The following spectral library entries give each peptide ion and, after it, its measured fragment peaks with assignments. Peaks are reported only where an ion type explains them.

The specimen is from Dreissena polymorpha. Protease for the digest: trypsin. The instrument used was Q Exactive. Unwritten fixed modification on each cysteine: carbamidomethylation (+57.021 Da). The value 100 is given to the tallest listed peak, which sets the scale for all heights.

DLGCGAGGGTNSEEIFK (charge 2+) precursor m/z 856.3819
120.081:10 = imm F
129.066:3 = int GA
129.102:25 = y1-H2O
130.086:12 = y1-NH3
133.043:28 = imm C(cam)
147.113:25 = y1
190.065:10 = int GC-CO
201.123:64 = a2
216.098:2 = int TN
218.059:21 = int GC
229.118:43 = b2
261.158:3 = int IF
268.129:7 = b3-H2O
275.081:20 = int GCG
286.140:19 = b3
289.095:15 = int CGA
294.181:41 = y2
346.120:10 = int GCGA
407.266:17 = y3
418.176:3 = a4
446.166:2 = b4
460.166:6 = int NSEE
503.188:4 = b5
518.303:3 = y4-H2O
536.309:21 = y4
546.238:4 = a6
556.218:2 = b6-H2O
574.228:3 = b6
665.350:8 = y5
752.381:16 = y6
866.429:14 = y7
967.469:13 = y8
1024.491:19 = y9
1063.513:3 = y10-H2O
1064.498:6 = y10-NH3
1081.511:32 = y10
1120.520:9 = y11-H2O
1138.538:100 = y11
1191.567:2 = y12-H2O
1209.574:23 = y12
1248.582:3 = y13-H2O
1249.579:7 = y13-NH3
1266.593:47 = y13
1483.646:3 = y15
How sure: 99%

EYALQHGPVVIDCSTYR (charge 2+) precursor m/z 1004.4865
157.133:2 = int AL-CO
175.119:13 = y1
185.129:3 = int AL
195.088:6 = int HG
235.108:2 = int YA
242.149:4 = int LQ
265.119:8 = a2
275.104:3 = b2-H2O
293.112:17 = b2
313.189:3 = int ALQ
323.146:2 = int QHG
338.180:2 = y2
346.139:14 = b3-H2O
364.150:28 = b3
459.223:6 = b4-H2O
477.233:7 = b4
526.257:3 = y4
686.292:38 = y5
693.334:2 = y12-H2O²⁺
702.340:23 = y12²⁺
714.358:11 = a6
724.342:6 = b6-H2O
742.350:12 = b6
757.367:3 = y13-H2O²⁺
757.864:6 = y13-NH3²⁺
781.369:3 = b7-H2O
799.379:11 = b7
801.324:12 = y6
822.903:3 = y14²⁺
858.425:9 = y15²⁺
914.403:15 = y7
995.482:15 = b9
1013.472:13 = y8
1094.570:2 = b10
1095.578:3 = b10 isotope
1209.591:48 = y10
1266.614:100 = y11
1322.674:6 = b12
1403.672:44 = y12
1514.694:6 = y13-NH3
1531.742:11 = y13
How sure: 99%

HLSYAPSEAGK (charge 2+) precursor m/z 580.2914
84.045:11 = imm E-H2O
84.081:77 = imm K-NH3
86.097:22 = imm L/I
102.055:4 = imm E
110.072:100 = imm H
129.102:88 = y1-H2O
130.086:14 = y1-NH3
136.076:39 = imm Y
147.112:20 = y1
186.123:5 = y2-H2O
204.133:18 = y2
223.155:66 = a2
251.150:64 = b2
275.172:20 = y3
314.137:3 = int PSE
338.181:4 = b3
385.173:11 = int APSE
554.266:3 = b5-H2O
572.283:12 = b5
588.299:44 = y6
659.334:11 = y7
822.404:5 = y8
909.432:32 = y9
1022.503:15 = y10
How sure: 99%

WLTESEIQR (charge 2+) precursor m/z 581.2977
84.045:10 = imm E-H2O
86.097:98 = imm L/I
101.071:11 = imm Q
102.055:3 = imm E
129.113:2 = imm R
159.091:58 = imm W
175.119:19 = y1
272.175:53 = a2
286.150:7 = y2-NH3
300.171:10 = b2
373.222:8 = a3
399.235:3 = y3-NH3
416.263:10 = y3
545.305:3 = y4
632.337:27 = y5
743.360:3 = y6-H2O
761.376:18 = y6
862.425:100 = y7
957.495:3 = y8-H2O
975.508:27 = y8
How sure: 99%

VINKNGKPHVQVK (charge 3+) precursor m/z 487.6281
110.072:9 = imm H
129.102:100 = y1-H2O
130.087:19 = y1-NH3
147.113:22 = y1
185.165:100 = a2
186.124:3 = int GK
213.159:26 = b2
228.135:15 = int IN
235.119:19 = int PH
243.145:23 = int NK
246.181:19 = y2
305.687:5 = y5²⁺
327.201:5 = b3
334.186:5 = int PHV
354.213:16 = y6²⁺
356.228:5 = y3-H2O
357.213:4 = y3-NH3
374.239:16 = y3
414.211:3 = int NKNG
416.910:13 = y11³⁺
454.605:9 = y12³⁺
462.246:11 = int PHVQ
473.307:19 = y4
495.281:4 = y9-NH3²⁺
503.792:12 = y9²⁺
559.326:3 = y10-NH3²⁺
561.314:14 = int PHVQV
567.843:16 = y10²⁺
608.350:5 = b11²⁺
610.367:9 = y5
616.346:15 = y11-NH3²⁺
624.861:35 = y11²⁺
681.403:12 = y12²⁺
690.393:3 = y6-NH3
707.420:70 = y6
892.535:15 = y8
989.553:3 = y9-NH3
1006.584:20 = y9
How sure: 99%

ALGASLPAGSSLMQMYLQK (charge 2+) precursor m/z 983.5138
136.076:10 = imm Y
147.113:6 = y1
157.134:10 = a2
169.097:6 = int PA
171.113:3 = int LG
173.128:5 = int SL-CO
183.112:3 = int SL-H2O
185.129:14 = b2
198.088:3 = int GAS-H2O
201.123:6 = int SL
216.098:9 = int GAS
226.119:7 = int PAG
242.150:23 = b3
254.150:14 = int ASL-H2O
257.160:3 = y2-H2O
258.145:6 = y2-NH3
272.161:5 = int ASL
275.172:3 = y2
285.192:8 = a4
298.176:5 = int SLP
313.151:3 = int PAGS
313.187:9 = b4
329.181:6 = int LGAS
372.223:6 = a5
382.209:17 = b5-H2O
388.257:5 = y3
400.221:14 = b5
495.287:7 = b6-H2O
551.317:9 = y4
682.363:10 = y5
727.362:13 = y13²⁺
793.399:6 = y6-NH3
810.420:10 = y6
941.455:14 = y7
1054.530:6 = y8
1141.575:9 = y9
1228.609:5 = y10
1285.629:19 = y11
1356.677:10 = y12
1435.698:5 = y13-H2O
1436.699:8 = y13-NH3
1453.718:100 = y13
1566.799:3 = y14
1653.823:4 = y15
How sure: 99%